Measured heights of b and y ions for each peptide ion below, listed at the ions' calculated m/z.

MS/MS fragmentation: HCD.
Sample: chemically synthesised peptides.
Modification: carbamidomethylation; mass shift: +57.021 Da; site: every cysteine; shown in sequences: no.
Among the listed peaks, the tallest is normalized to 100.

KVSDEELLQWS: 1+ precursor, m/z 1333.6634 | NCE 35
106.050;1 [y1] 228.171;6 [b2] 292.129;7 [y2]
315.203;10 [b3] 420.188;5 [y3] 430.230;36 [b4]
559.272;21 [b5] 688.315;63 [b6] 801.399;100 [b7]
914.483;87 [b8] 1042.542;56 [b9] 1228.621;18 [b10]

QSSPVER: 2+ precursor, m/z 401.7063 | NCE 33
175.119;65 [y1] 216.098;7 [b2] 250.645;62 [y4(2+)]
294.161;4 [y5(2+)] 303.130;1 [b3] 304.162;39 [y2]
403.230;56 [y3] 500.283;100 [y4] 587.315;59 [y5]
674.347;31 [y6]

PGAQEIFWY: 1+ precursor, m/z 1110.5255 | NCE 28
226.119;8 [b3] 354.177;57 [b4] 368.160;4 [y2]
483.220;100 [b5] 596.304;91 [b6] 743.372;81 [b7]
929.452;49 [b8]

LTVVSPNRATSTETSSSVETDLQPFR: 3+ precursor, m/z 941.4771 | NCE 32
175.119;27 [y1] 215.139;28 [b2] 314.207;19 [b3]
413.276;10 [b4] 419.240;100 [y3] 500.308;4 [b5]
547.299;24 [y4] 660.383;55 [y5] 678.859;10 [b13(2+)]
729.383;7 [b14(2+)] 775.410;28 [y6] 867.505;4 [b8]
876.457;54 [y7] 909.466;5 [b18(2+)] 938.542;5 [b9]
978.463;31 [y18(2+)] 1005.500;97 [y8] 1024.511;4 [b20(2+)]
1039.589;18 [b10] 1056.514;4 [y19(2+)] 1104.568;35 [y9]
1126.621;7 [b11] 1162.062;23 [y21(2+)] 1191.600;29 [y10]
1202.596;5 [b23(2+)] 1205.578;43 [y22(2+)] 1227.669;6 [b12]
1255.112;23 [y23(2+)] 1278.632;35 [y11] 1304.646;10 [y24(2+)]
1356.712;19 [b13] 1365.664;14 [y12] 1457.759;8 [b14]
1466.712;7 [y13] 1544.792;6 [b15]

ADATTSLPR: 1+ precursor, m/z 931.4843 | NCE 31
175.119;10 [y1] 272.172;16 [y2] 359.156;3 [b4]
385.256;3 [y3] 472.288;5 [y4] 547.236;3 [b6]
745.420;100 [y7]

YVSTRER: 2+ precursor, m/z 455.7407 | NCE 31
175.119;100 [y1] 263.139;41 [b2] 304.162;8 [y2]
324.675;30 [y5(2+)] 374.209;36 [y6(2+)] 561.310;10 [y4]
607.320;17 [b5] 648.342;71 [y5] 736.362;35 [b6]
747.411;16 [y6]

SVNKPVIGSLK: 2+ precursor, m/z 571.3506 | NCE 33
147.113;17 [y1] 187.108;22 [b2] 260.197;6 [y2]
301.151;8 [b3] 347.229;4 [y3] 357.231;3 [y7(2+)]
398.240;1 [b8(2+)] 404.250;14 [y4] 421.279;3 [y8(2+)]
429.246;1 [b4] 478.300;11 [y9(2+)] 517.334;15 [y5]
526.298;1 [b5] 527.835;2 [y10(2+)] 616.403;5 [y6]
625.367;2 [b6] 713.456;100 [y7] 738.451;2 [b7]
795.472;1 [b8] 841.551;11 [y8] 882.504;4 [b9]
955.594;20 [y9] 995.588;2 [b10]

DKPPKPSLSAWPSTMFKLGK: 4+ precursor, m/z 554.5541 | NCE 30
147.113;6 [y1] 204.134;6 [y2] 244.129;41 [b2]
283.668;1 [b5(2+)] 296.694;5 [y5(2+)] 317.218;9 [y3]
332.195;2 [b6(2+)] 341.182;2 [b3] 362.215;6 [y6(2+)]
403.221;6 [b11(3+)] 412.739;11 [y7(2+)] 432.253;2 [b8(2+)]
438.235;5 [b4] 445.313;6 [y4] 456.255;2 [y8(2+)]
464.582;1 [b13(3+)] 504.781;94 [y9(2+)] 511.287;14 [b10(2+)]
550.629;9 [y15(3+)] 566.330;6 [b5] 592.382;30 [y5]
597.821;14 [y10(2+)] 604.327;27 [b11(2+)] 625.678;5 [y17(3+)]
633.339;5 [y11(2+)] 658.029;100 [y18(3+)] 676.855;9 [y12(2+)]
696.370;4 [b13(2+)] 723.422;22 [y6] 733.397;2 [y13(2+)]
746.893;4 [b14(2+)] 824.470;24 [y7] 863.499;1 [b8]
911.502;19 [y8] 938.013;1 [y17(2+)] 1008.555;41 [y9]
1021.568;6 [b10] 1207.647;2 [b11]

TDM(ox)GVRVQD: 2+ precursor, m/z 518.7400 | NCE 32
134.045;8 [y1] 217.082;26 [b2] 262.103;7 [y2]
410.703;7 [y7(2+)] 517.273;31 [y4] 616.341;9 [y5]
673.363;100 [y6] 676.308;11 [b6] 775.377;9 [b7]
820.398;43 [y7] 935.425;11 [y8]

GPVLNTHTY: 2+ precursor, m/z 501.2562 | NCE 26
155.081;66 [b2] 182.081;5 [y1] 254.150;53 [b3]
283.129;8 [y2] 360.195;2 [b7(2+)] 367.234;12 [b4]
410.719;6 [b8(2+)] 420.188;11 [y3] 424.219;2 [y7(2+)]
472.745;22 [y8(2+)] 481.277;3 [b5] 521.235;13 [y4]
635.278;57 [y5] 719.383;5 [b7] 748.362;100 [y6]
820.431;2 [b8] 847.431;47 [y7]

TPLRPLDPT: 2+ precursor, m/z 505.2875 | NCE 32
120.066;9 [y1] 199.108;12 [b2] 217.118;80 [y2]
312.192;3 [b3] 332.145;6 [y3] 397.232;9 [b7(2+)]
445.758;7 [b8(2+)] 454.764;12 [y8(2+)] 468.293;12 [b4]
542.282;3 [y5] 678.430;9 [b6] 698.383;7 [y6]
793.457;100 [b7] 811.467;18 [y7] 890.509;2 [b8]
908.520;9 [y8]

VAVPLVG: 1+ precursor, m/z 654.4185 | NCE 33
171.113;19 [b2] 175.108;12 [y2] 270.181;7 [b3]
288.192;9 [y3] 367.234;7 [b4] 385.245;100 [y4]
480.318;24 [b5] 484.313;6 [y5] 579.386;4 [b6]